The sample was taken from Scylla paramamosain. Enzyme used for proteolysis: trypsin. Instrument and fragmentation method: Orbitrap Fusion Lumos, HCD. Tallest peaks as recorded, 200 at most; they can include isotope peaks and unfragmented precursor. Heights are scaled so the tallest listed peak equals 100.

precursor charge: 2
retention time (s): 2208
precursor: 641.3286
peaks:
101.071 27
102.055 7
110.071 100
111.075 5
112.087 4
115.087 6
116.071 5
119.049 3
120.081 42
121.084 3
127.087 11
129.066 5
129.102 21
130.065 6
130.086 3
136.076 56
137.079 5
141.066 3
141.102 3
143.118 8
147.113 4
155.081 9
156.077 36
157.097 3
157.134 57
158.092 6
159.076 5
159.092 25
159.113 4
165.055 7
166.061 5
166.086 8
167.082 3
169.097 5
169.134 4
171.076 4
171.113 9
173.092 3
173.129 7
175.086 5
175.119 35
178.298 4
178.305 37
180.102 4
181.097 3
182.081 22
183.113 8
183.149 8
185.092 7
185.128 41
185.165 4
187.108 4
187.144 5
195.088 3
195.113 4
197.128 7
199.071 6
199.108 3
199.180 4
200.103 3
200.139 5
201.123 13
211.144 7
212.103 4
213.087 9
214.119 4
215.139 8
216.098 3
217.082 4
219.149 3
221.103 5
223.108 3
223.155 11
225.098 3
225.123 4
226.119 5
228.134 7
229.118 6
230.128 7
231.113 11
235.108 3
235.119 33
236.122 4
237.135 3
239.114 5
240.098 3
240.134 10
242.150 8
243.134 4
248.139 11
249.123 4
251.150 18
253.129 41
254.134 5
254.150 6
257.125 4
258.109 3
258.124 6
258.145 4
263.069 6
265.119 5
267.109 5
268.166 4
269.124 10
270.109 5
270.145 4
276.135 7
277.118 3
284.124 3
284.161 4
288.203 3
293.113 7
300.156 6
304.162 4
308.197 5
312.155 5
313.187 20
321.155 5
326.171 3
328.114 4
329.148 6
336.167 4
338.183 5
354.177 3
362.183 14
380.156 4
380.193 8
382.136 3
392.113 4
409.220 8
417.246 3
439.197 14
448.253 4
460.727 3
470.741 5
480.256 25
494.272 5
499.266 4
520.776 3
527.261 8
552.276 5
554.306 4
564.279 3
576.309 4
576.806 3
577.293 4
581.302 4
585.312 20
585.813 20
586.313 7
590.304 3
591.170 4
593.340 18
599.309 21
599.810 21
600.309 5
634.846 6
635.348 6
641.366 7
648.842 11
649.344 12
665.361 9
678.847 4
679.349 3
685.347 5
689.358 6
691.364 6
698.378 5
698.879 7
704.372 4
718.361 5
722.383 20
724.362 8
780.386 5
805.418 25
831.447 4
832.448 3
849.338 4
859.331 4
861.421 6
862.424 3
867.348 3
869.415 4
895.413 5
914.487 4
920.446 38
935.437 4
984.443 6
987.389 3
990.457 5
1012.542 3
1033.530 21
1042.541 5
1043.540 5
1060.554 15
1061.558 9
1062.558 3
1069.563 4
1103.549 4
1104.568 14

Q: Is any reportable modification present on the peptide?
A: Yes. What should be reported: oxidation on M5.

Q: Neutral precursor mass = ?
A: 1280.643 Da, the result of (m/z minus 1.00728) times 2.

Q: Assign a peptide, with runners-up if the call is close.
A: IALDM(ox)EIAAYR
Confidence in the match: 99%

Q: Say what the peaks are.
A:
m/z 102.055: Imm-E
m/z 112.087: Imm-R-NH3
m/z 136.076: Imm-Y
m/z 137.079: Imm-Y 13C
m/z 157.134: a2+
m/z 158.092: y1-NH3+
m/z 175.119: y1+
m/z 185.128: b2+
m/z 300.156: internal ALD
m/z 321.155: y2-NH3+
m/z 338.183: y2+
m/z 392.113: internal DM(ox)E
m/z 409.220: y3+
m/z 480.256: y4+
m/z 576.309: y5-NH3+
m/z 593.340: y5+
m/z 704.372: y6-H2O+
m/z 722.383: y6+
m/z 805.418: y7-CH4SO+
m/z 869.415: y7+
m/z 920.446: y8-CH4SO+
m/z 984.443: y8+
m/z 1033.530: y9-CH4SO+
m/z 1043.540: b10-CH4SO+
m/z 1104.568: y10-CH4SO+

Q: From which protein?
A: Lamin (O3P69_013522, A0AAW0SAQ6), residues 354 to 364.